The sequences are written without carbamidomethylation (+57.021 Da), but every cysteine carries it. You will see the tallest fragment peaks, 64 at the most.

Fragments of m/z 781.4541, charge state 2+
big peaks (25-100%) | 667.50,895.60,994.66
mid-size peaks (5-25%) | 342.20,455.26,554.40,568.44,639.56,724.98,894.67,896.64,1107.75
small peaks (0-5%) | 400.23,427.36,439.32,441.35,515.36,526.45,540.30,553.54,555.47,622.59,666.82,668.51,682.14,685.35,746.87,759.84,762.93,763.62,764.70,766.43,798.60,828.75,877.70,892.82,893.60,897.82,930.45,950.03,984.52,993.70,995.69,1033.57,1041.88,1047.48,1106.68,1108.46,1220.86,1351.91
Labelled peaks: 515.36 (y4), 685.35 (y6 +GL), 895.60 (y8 +PL), 994.66 (y9 +V), 1107.75 (y10 +L), 554.40 (y10 2+), 1220.86 (y11 +L), 1351.91 (y12 +M), 724.98 (y13 2+ +P), 342.20 (b3 +IPM), 455.26 (b4 +L), 568.44 (b5 +L), 667.50 (b6 +V), 764.70 (b7 +P), 877.70 (b8 +L), 427.36 (a4), 639.56 (a6), 896.64 (y8 iso1), 995.69 (y9 iso1)
Top hit: IPMLLVPLGLDQSR[Label:13C(6)15N(4)]
Match probability: 99%
Modified residues: a heavy SILAC label on R14
Molecular formula: C64[13C]6H122N14[15N]4O19S
Calculated monoisotopic mass: 1560.8937 Da
Precursor mass error: -0.0 ppm
Cleavages seen: 9 of 13
Protein: UDP-N-acetylglucosamine--N-acetylmuramyl-(pentapeptide) pyrophosphoryl-undecaprenol N-acetylglucosamine transferase (murG, A6QGX0)
Position in protein: 274-287
Organism: Staphylococcus aureus

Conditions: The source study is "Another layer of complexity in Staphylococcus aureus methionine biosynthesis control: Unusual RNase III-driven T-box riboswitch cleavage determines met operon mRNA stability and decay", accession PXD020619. Sample: Staphylococcus aureus subsp. aureus str. Newman. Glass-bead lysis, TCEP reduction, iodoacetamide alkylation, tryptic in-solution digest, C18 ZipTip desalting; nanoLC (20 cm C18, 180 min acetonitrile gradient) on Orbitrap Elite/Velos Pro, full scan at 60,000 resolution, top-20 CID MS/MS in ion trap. The sample: strain: Newman; material: cells; medium: chemically defined medium without methionine; treatment: methionine addition after methionine deprivation; dose: 10 mM methionine. Proteins were proteolysed with trypsin. Expect fragment mass errors of up to 0.5 m/z.